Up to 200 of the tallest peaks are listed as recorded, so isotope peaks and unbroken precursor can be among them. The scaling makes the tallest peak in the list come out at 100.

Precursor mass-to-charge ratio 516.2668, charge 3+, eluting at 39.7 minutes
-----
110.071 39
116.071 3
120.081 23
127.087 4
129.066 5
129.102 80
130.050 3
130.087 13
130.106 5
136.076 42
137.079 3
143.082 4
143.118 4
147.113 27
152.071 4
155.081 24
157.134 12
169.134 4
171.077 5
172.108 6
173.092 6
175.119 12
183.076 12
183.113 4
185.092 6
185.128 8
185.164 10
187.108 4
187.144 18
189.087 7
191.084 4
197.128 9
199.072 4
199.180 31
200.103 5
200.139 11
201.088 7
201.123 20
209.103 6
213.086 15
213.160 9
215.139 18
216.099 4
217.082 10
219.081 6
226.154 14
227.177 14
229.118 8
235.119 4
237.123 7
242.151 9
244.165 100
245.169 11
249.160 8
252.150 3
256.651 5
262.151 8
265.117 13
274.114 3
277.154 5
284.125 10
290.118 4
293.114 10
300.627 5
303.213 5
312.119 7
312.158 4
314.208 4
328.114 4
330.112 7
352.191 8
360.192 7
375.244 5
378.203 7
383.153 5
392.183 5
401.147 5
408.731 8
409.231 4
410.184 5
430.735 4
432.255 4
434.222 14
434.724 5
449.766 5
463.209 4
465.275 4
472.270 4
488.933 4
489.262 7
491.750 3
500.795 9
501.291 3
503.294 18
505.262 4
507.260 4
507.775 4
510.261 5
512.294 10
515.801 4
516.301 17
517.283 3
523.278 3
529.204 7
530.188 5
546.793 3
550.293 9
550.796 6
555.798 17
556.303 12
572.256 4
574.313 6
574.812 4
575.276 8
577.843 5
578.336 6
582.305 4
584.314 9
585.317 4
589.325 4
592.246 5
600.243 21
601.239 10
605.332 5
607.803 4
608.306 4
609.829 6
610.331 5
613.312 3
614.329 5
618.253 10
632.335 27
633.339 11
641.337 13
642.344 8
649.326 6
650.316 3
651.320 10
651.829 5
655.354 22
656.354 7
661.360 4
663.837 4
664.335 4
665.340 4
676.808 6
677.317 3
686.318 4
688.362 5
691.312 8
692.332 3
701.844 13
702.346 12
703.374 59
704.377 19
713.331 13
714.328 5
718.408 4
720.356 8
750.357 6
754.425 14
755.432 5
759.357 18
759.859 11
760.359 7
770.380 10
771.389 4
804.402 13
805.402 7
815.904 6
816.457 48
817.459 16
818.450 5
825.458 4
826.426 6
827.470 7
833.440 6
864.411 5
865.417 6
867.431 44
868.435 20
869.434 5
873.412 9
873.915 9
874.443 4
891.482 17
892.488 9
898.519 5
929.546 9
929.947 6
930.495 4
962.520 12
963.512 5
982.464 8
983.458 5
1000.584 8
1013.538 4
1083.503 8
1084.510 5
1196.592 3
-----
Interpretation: QAEAM(+15.99)ALLAEAERK
Probability correct: 99%
Molecular formula: C64H111N19O23S
Monoisotopic mass: 1545.7821 Da
Precursor mass error: -2.3 ppm
Backbone bonds with an ion: 12 of 13
From protein: Alpha-soluble NSF attachment protein (Napa, Q9DB05)
Residues: 7-20
Precursor neutral mass: 1545.779 Da
Annotation: 129.102 -> y1-H2O, 130.087 -> y1-NH3, 130.106 -> y1-H2O 13C, 147.113 -> y1, 172.108 -> a2, 183.076 -> b2-NH3, 200.103 -> b2, 252.150 -> y4²⁺, 290.118 -> internal AM(+15.99)A, 303.213 -> y2, 312.119 -> b3-NH3, 352.191 -> y6²⁺, 383.153 -> b4-NH3, 408.731 -> y7²⁺, 409.231 -> y7²⁺ 13C, 432.255 -> y3, 465.275 -> y8²⁺, 500.795 -> y9²⁺, 503.294 -> y4, 510.261 -> parent-H2O³⁺, 529.204 -> b5-H2O, 530.188 -> b5-NH3, 574.313 -> y10²⁺, 574.812 -> y10²⁺ 13C, 600.243 -> b6-H2O, 609.829 -> y11²⁺, 610.331 -> y11²⁺ 13C, 614.329 -> y5-H2O, 618.253 -> b6, 632.335 -> y5, 633.339 -> y5 13C, 692.332 -> b13-NH3²⁺, 703.374 -> y6, 704.377 -> y6 13C, 713.331 -> b7-H2O, 714.328 -> b7-H2O 13C, 816.457 -> y7, 817.459 -> y7 13C, 826.426 -> b8-H2O, 929.546 -> y8, 1000.584 -> y9

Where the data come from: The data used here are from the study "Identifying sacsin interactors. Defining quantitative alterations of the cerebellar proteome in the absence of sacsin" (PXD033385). The study covers Homo sapiens and Mus musculus. Experimental condition: strain: C57BL/6; material: cerebellum; genotype: wild type; extract: whole tissue lysate (8 M urea); method: Orbitrap Exploris 480. The proteins had been digested by trypsin. These are HCD spectra.